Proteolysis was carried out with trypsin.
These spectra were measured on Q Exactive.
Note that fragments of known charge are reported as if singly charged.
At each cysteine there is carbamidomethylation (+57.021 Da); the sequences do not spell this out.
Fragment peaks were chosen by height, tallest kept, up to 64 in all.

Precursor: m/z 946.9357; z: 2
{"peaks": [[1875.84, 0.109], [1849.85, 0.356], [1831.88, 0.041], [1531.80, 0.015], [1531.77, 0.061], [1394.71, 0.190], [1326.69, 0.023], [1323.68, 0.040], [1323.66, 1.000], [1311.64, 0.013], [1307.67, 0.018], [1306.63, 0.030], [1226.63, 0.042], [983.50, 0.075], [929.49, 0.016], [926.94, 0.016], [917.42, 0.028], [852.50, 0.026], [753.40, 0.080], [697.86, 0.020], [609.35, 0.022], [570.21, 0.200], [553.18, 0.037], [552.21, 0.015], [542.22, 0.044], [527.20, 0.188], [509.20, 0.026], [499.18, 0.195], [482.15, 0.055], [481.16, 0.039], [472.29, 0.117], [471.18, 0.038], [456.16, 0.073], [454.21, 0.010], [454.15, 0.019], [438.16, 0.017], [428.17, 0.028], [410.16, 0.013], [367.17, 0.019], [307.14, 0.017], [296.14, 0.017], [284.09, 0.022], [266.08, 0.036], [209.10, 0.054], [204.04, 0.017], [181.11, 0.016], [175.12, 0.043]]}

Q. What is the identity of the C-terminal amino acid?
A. It is arginine (R).

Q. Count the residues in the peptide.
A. A total of 17 residues.

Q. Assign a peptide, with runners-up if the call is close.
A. (carb)-CGTHAPGWMVGSHPSLR [90%]

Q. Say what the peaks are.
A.
y1	175.12
internal HA-CO	181.11
b1	204.04
internal HA	209.10
internal GTH	296.14
internal GTHA	367.17
a4	471.18
y4	472.29
b4-H2O	481.16
b4	499.18
a5	542.22
b5-H2O	552.21
b5	570.21
y5	609.35
y13++	697.86
y7	753.40
y9	983.50
y11	1226.63
y12-NH3	1306.63
y12	1323.66
y13	1394.71
y14	1531.77

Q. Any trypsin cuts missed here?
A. It has none.

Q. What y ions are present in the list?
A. y1, y4, y5, y7, y9, y11, y12, y13 and y14.

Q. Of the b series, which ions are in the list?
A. b1, b4 and b5.

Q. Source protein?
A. Cadherin domain-containing protein (NEMVEDRAFT_v1g207195, A7S5P0), residues 98 to 114 (not unique: other genes encoding it, 8).